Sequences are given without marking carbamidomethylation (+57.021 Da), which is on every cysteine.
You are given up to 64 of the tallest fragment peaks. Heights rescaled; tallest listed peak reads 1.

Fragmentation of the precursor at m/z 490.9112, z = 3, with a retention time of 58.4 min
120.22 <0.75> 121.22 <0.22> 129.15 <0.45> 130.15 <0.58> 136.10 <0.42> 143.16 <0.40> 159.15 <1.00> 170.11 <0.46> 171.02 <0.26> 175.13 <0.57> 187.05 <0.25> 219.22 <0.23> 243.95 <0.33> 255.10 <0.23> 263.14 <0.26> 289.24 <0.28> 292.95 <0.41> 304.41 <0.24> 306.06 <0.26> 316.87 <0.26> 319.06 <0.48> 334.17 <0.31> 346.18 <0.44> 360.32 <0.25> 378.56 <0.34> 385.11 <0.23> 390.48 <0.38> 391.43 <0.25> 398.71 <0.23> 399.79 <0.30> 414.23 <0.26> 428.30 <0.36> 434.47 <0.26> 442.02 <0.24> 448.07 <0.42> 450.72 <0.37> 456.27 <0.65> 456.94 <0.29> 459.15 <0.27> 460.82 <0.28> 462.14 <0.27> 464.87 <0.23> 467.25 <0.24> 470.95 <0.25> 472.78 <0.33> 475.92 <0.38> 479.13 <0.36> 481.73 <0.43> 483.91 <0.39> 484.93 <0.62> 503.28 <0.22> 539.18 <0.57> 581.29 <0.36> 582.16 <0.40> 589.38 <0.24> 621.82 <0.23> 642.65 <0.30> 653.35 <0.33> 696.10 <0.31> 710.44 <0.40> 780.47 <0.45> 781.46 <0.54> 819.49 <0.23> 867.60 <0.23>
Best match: WFGIWAGGHFHR
ID confidence: 50%
Not ruled out: WFGLWAGGHFHR - 50%
Mass alone cannot separate the I and L versions.
Precursor neutral mass: 1469.712 Da
Peak labels under the best match: 175.13 -> y1, 459.15 -> y3, 653.35 -> y5, 710.44 -> y6, 781.46 -> y7, 334.17 -> b2, 120.22 -> immonium F, 159.15 -> immonium W

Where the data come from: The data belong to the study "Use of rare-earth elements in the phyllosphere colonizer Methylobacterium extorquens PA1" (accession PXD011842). Sample from Methylorubrum extorquens PA1. Digestion was done with trypsin. Acquisition details: instrument Orbitrap Fusion, fragmentation HCD. The fragment scans are low resolution (about ±0.5 m/z).